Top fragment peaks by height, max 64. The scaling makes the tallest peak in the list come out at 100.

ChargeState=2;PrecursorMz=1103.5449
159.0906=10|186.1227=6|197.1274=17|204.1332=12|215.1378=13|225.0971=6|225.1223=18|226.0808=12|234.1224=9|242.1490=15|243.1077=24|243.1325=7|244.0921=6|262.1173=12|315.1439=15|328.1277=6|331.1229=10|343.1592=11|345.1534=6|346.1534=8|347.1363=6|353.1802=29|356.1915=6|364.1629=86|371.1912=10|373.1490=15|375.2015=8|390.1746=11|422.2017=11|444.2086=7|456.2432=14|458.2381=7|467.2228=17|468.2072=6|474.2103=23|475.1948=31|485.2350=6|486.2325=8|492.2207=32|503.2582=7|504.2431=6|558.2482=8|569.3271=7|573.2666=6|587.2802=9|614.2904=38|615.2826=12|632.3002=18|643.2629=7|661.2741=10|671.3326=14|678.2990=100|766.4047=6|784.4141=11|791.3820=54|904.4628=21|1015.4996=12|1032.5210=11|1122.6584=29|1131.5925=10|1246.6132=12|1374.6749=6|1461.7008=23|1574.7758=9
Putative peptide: ELQNFLSQDVQIIWQC[+57.0215]GK
Conf.: 99%
Formula: C98H152N26O30S; Calculated monoisotopic mass: 2205.0888 Da; Error: -6.2 ppm; Matched intensity: 79%; Cleavages seen: 15 of 17; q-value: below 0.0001; Protein match: UDP-N-acetylglucosamine--N-acetylmuramyl-(pentapeptide) pyrophosphoryl-undecaprenol N-acetylglucosamine transferase (murG, A5FIY3); Protein positions: 213-230; Species: Flavobacterium johnsoniae; Residues the ladder does not order: E1-L2, G17-K18
Fragment annotation:
159.0906=10 [immonium W]|186.1227=6 [y2-H2O]|197.1274=17 [unknown]|204.1332=12 [y2]|215.1378=13 [a2]|225.0971=6 [unknown]|225.1223=18 [b2-H2O]|226.0808=12 [unknown]|234.1224=9 [NF-CO internal]|242.1490=15 [LQ internal]|243.1077=24 [QN internal]|243.1325=7 [b2]|244.0921=6 [QD internal]|262.1173=12 [NF internal]|315.1439=15 [WQ internal]|328.1277=6 [unknown]|331.1229=10 [SQD internal]|343.1592=11 [QDV internal]|345.1534=6 [unknown]|346.1534=8 [y3-H2O]|347.1363=6 [y3-NH3]|353.1802=29 [b3-H2O]|356.1915=6 [LQN internal]|364.1629=86 [y3]|371.1912=10 [b3]|373.1490=15 [unknown]|375.2015=8 [NFL internal]|390.1746=11 [QNF internal]|422.2017=11 [unknown]|444.2086=7 [LSQD internal]|456.2432=14 [DVQI internal]|458.2381=7 [unknown]|467.2228=17 [b4-H2O]|468.2072=6 [b4-NH3]|474.2103=23 [y4-H2O]|475.1948=31 [y4-NH3]|485.2350=6 [b4]|486.2325=8 [unknown]|492.2207=32 [y4]|503.2582=7 [LQNF internal]|504.2431=6 [unknown]|558.2482=8 [unknown]|569.3271=7 [unknown]|573.2666=6 [unknown]|587.2802=9 [unknown]|614.2904=38 [b5-H2O]|615.2826=12 [unknown]|632.3002=18 [b5]|643.2629=7 [unknown]|661.2741=10 [y5-NH3]|671.3326=14 [unknown]|678.2990=100 [y5]|766.4047=6 [unknown]|784.4141=11 [unknown]|791.3820=54 [y6]|904.4628=21 [y7]|1015.4996=12 [y8-NH3]|1032.5210=11 [y8]|1122.6584=29 [unknown]|1131.5925=10 [y9]|1246.6132=12 [y10]|1374.6749=6 [y11]|1461.7008=23 [y12]|1574.7758=9 [unknown]

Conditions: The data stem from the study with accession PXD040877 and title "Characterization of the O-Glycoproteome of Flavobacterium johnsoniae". Sample from Flavobacterium johnsoniae UW101. Experimental condition: strain: UW101; material: soluble fraction; extract: SDS-PAGE gel bands, trypsin digest. Cleavage enzyme: trypsin. Acquired on Orbitrap Fusion Lumos.